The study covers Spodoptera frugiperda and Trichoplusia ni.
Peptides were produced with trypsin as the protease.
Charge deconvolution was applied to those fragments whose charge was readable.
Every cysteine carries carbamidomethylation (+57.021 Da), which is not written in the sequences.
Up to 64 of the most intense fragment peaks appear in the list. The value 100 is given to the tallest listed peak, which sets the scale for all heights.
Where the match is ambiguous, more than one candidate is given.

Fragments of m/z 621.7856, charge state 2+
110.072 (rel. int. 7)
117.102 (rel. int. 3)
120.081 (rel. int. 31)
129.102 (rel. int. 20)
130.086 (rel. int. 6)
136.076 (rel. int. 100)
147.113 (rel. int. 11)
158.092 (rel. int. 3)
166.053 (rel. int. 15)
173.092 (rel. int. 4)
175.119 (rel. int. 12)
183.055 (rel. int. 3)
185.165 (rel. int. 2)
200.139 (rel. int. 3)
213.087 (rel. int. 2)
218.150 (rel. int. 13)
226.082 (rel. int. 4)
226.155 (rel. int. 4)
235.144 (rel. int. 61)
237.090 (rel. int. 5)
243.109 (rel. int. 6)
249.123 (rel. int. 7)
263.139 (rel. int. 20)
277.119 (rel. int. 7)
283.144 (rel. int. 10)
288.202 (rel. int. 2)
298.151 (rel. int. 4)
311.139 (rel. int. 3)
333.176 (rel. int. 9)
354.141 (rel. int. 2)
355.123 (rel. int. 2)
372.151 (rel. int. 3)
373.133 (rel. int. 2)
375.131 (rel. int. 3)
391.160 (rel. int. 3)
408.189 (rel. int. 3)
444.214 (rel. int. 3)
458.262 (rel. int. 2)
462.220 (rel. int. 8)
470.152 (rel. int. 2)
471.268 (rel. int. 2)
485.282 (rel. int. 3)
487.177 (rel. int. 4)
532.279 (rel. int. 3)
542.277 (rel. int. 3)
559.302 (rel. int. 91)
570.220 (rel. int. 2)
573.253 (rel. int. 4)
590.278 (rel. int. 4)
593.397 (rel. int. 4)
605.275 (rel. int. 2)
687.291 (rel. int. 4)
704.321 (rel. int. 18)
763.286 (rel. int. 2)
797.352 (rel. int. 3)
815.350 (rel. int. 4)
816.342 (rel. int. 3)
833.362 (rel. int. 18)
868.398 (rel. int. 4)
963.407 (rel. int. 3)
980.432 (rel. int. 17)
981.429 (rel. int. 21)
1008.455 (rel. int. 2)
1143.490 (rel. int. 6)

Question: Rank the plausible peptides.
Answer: VYFENQEDAK (0.99)

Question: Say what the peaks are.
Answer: 120.081 [F immonium]; 129.102 [y1-H2O]; 130.086 [y1-NH3]; 136.076 [Y immonium]; 147.113 [y1]; 200.139 [y2-H2O]; 218.150 [y2]; 235.144 [a2]; 243.109 [internal NQ]; 249.123 [internal FE-CO]; 263.139 [b2]; 277.119 [internal FE]; 283.144 [internal YF-CO]; 311.139 [internal YF]; 333.176 [y3]; 354.141 [internal ENQ-H2O]; 355.123 [internal QED-H2O]; 372.151 [internal ENQ]; 373.133 [internal QED]; 391.160 [internal FEN]; 444.214 [y4-H2O]; 462.220 [y4]; 487.177 [internal NQED]; 573.253 [y5-NH3]; 590.278 [y5]; 687.291 [y6-NH3]; 704.321 [y6]; 815.350 [y7-H2O]; 816.342 [y7-NH3]; 833.362 [y7]; 963.407 [y8-NH3]; 980.432 [y8]; 981.429 [y8 13C]; 1143.490 [y9]

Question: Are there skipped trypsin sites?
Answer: Zero missed sites.

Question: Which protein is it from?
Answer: SFRICE_013847 (SFRICE_013847, A0A2H1WTV5, Spodoptera frugiperda), residues 186 to 195; the same sequence is also encoded elsewhere (other genes: 2).

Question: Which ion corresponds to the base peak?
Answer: Identity of m/z 136.076: Y immonium - the immonium ion of tyrosine.

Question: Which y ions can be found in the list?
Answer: y1, y2, y3, y4, y5, y6, y7, y8 and y9.